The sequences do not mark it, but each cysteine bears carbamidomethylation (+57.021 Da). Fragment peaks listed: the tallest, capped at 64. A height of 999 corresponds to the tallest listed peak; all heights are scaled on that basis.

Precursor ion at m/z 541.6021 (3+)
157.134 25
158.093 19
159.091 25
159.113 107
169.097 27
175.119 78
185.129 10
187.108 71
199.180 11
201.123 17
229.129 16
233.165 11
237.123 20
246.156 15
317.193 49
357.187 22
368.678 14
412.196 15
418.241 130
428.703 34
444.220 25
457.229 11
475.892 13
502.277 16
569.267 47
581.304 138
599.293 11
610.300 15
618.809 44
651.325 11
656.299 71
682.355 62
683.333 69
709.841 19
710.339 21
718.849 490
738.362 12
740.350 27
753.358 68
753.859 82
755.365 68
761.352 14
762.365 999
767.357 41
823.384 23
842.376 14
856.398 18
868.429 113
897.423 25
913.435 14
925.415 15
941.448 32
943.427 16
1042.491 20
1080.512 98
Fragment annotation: 175.119 is y1+ +R, 246.156 is y2+ +A, 317.193 is y3+ +A, 418.241 is y4+ +T, 581.304 is y5+ +Y, 682.355 is y6+ +T, 868.429 is y7+ +W, 1080.512 is y9+ +PD, 618.809 is y10++ +R, 683.333 is y11++ +E, 718.849 is y12++ +A, 762.365 is y13++ +S, 187.108 is b2+ +VS, 755.365 is b7+, 941.448 is b8+ +W, 1042.491 is b9+ +T, 158.093 is y1-NH3+, 229.129 is y2-NH3+, 610.300 is y10-NH3++, 709.841 is y12-H2O++, 710.339 is y12-NH3++, 753.358 is y13-H2O++, 753.859 is y13-NH3++, 169.097 is b2-H2O+, 159.113 is a2+, 357.187 is internal AER, 444.220 is internal SAER, 159.091 is W immonium
Proposed peptides:
* VSAERPDWTYTAAR (99%)
PTMs: none; Chemical formula: C71H107N21O23; Monoisotopic mass: 1621.7849 Da; Mass error: -0.2 ppm; Bond coverage: 12 of 13; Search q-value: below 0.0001; Protein: Ribonucleoside-diphosphate reductase subunit alpha (nrdA, O66503); Protein's organism: Aquifex aeolicus; Neutral mass: 1621.784 Da

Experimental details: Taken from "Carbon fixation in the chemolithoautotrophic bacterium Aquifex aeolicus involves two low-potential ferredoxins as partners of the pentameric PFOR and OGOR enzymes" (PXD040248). Derived from Aquifex aeolicus. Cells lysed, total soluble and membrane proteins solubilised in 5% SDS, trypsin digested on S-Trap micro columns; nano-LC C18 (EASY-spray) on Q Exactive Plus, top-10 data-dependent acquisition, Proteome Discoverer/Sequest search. The sample: strain: VF5; material: cells; medium: SME mineral medium with thiosulfate under H2/CO2; time: late exponential phase; extract: total protein extract (5% SDS), S-Trap digestion. The digest was prepared with trypsin. Fragmented by HCD.